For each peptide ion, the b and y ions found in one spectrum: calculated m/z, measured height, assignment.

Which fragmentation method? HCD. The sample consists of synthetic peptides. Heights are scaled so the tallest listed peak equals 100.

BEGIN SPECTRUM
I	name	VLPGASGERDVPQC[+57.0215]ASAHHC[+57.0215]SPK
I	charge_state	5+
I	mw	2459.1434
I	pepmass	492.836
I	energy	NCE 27
m/z          height       label
147.1128     12           y1
213.1598     65           b2
244.1656     19           y2
314.6472     10           y5^2
383.1767     17           y6^2
418.6952     9            y7^2
460.5363     22           y12^3
462.2112     43           y8^2
491.2282     19           y4
497.7298     70           y9^2
577.7451     96           y10^2
583.9351     13           y15^3
628.2872     31           y5
674.9672     27           y18^3
690.3008     19           y12^2
698.6462     29           y19^3
717.6533     100          y20^3
END SPECTRUM

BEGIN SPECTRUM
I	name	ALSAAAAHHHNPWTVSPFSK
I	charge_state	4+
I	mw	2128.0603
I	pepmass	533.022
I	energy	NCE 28
m/z          height       label
147.1128     3            y1
185.1284     22           b2
234.1448     4            y2
239.6366     1            y4^2
272.1605     2            b3
283.1526     1            y5^2
381.2133     1            y3
476.2504     1            y8^2
478.2660     9            y4
489.2410     1            b14^3
524.7767     16           y9^2
541.2679     2            b11^2
565.2980     10           y5
572.6182     1            y15^3
581.7982     2            y10^2
589.7943     1            b12^2
596.2972     8            y16^3
619.9763     7            y17^3
648.9870     100          y18^3
650.3276     7            y11^2
664.3665     9            y6
682.8340     2            b13^2
686.6816     6            y19^3
718.8571     2            y12^2
733.3578     2            b14^2
765.4141     16           y7
782.8920     1            b15^2
787.3866     3            y13^2
822.9052     3            y14^2
858.4237     3            y15^2
893.9423     5            y16^2
951.4935     2            y8
1048.5463    7            y9
END SPECTRUM

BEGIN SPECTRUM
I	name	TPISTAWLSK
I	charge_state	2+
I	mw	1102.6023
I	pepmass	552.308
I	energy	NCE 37
m/z          height       label
147.1128     14           y1
199.1077     37           b2
234.1448     42           y2
312.1918     10           b3
347.2289     31           y3
399.2238     4            b4
453.2582     1            y8^2
500.2715     1            b5
501.7846     10           y9^2
533.3082     21           y4
571.3086     4            b6
604.3453     13           y5
705.3930     18           y6
757.3879     2            b7
792.4250     100          y7
905.5091     39           y8
1002.5618    5            y9
END SPECTRUM

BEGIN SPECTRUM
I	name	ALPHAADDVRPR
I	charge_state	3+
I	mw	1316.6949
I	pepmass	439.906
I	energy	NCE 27
m/z          height       label
175.1190     1            y1
185.1284     6            b2
214.6400     1            y3^2
264.1743     100          y4^2
272.1717     3            y2
321.6877     6            y5^2
379.2012     14           y6^2
414.7198     4            y7^2
419.2401     1            b4
450.2383     33           y8^2
490.2773     1            b5
518.7678     24           y9^2
527.3412     4            y4
561.3143     1            b6
567.2941     74           y10^2
623.8362     1            y11^2
642.3682     2            y5
757.3951     1            y6
791.3682     5            b8
828.4323     1            y7
899.4694     2            y8
END SPECTRUM

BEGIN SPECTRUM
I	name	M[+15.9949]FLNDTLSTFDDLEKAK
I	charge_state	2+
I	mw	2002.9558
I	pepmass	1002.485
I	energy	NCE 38
m/z          height       label
147.1128     25           y1
218.1499     28           y2
295.1111     100          b2
346.2449     43           y3
408.1952     74           b3
475.2875     25           y4
588.3715     26           y5
703.3985     19           y6
818.4254     16           y7
965.4938     12           y8
1066.5415    11           y9
1153.5735    33           y10
1596.7751    8            y14
END SPECTRUM

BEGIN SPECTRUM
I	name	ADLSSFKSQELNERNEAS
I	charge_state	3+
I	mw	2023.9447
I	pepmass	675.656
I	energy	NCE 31
m/z          height       label
106.0499     57           y1
177.0870     26           y2
187.0713     93           b2
300.1554     52           b3
306.1296     1            y3
387.1874     25           b4
466.7253     1            y8^2
482.7404     1            b9^2
547.2617     6            b10^2
576.2736     30           y5
595.2758     1            y10^2
621.2878     7            b6
702.8393     31           y12^2
705.3162     31           y6
725.3464     1            b13^2
749.3828     4            b7
776.3735     38           y13^2
819.3591     89           y7
819.8895     47           y14^2
836.4149     6            b8
860.4185     7            b15^2
863.4056     100          y15^2
919.9476     33           y16^2
924.9398     37           b16^2
932.4432     29           y8
960.4583     12           b17^2
964.4734     6            b9
977.4611     11           y17^2
1061.4858    18           y9
1093.5160    16           b10
1189.5443    12           y10
1206.6001    2            b11
1276.5764    38           y11
1404.6714    4            y12
END SPECTRUM